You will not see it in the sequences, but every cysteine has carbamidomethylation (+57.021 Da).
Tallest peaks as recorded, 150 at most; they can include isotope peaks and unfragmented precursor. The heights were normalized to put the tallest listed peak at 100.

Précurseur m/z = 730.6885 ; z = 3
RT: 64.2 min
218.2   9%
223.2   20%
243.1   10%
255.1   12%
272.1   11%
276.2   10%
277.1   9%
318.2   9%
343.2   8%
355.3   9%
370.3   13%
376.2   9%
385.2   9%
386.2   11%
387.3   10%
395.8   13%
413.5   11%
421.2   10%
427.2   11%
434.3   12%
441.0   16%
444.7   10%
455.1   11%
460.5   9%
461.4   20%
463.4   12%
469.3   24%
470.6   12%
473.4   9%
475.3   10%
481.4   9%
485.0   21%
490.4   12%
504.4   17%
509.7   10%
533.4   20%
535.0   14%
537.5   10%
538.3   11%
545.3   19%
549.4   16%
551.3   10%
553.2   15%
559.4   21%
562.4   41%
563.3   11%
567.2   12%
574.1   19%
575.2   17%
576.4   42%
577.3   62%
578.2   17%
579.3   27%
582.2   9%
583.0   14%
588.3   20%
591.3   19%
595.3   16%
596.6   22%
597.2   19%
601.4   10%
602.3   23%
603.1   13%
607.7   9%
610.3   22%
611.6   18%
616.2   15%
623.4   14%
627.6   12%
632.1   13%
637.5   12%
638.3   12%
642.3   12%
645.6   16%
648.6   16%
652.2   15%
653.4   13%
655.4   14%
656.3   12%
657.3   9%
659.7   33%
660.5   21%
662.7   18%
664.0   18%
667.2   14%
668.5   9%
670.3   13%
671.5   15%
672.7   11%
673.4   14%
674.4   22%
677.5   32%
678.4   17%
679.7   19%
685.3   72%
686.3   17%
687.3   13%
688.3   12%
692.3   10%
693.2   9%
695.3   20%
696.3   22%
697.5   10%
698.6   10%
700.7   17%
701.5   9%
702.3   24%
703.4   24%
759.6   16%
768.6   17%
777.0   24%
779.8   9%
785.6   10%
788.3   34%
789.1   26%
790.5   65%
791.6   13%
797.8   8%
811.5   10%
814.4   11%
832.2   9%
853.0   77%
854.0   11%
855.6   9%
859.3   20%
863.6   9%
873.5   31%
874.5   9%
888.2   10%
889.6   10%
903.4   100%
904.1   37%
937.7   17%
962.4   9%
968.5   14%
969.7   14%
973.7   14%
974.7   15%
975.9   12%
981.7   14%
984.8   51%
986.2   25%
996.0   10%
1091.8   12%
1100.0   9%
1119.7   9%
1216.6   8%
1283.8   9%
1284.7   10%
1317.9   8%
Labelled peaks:
  463.4 y3
  562.4 y4
  677.5 y5
  790.5 y6
  889.6 y7
  1091.8 y9
  1317.9 y11
  659.7 y11(2+)
  759.6 y13(2+)
  788.3 y14(2+)
  903.4 y16(2+)
  984.8 y17(2+)
  223.2 b2
  386.2 b3
  616.2 b5
  673.4 b6
  873.5 b8
  563.3 y4 iso1
  678.4 y5 iso1
  791.6 y6 iso1
  874.5 b8 iso1
Proposed peptide: [+27.9949]-GHYTEGAELIDSVLDVCRK [fairly confident, 85%]
Formula: C93H148N26O33S
Calculated monoisotopic mass: 2189.0423 Da
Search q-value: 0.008
Residues the ladder does not order: G1-H2, T4-E5, A7-E8, D11-S12, C17-K19

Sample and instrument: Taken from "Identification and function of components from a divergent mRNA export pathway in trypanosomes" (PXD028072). Species sampled: Trypanosoma cruzi Dm28c. Experimental condition: strain: Dm28c; genotype: wild type. The protease here was trypsin. MS used: LTQ Orbitrap XL ETD. Low-resolution MS/MS; allow 0.5 m/z on fragment masses.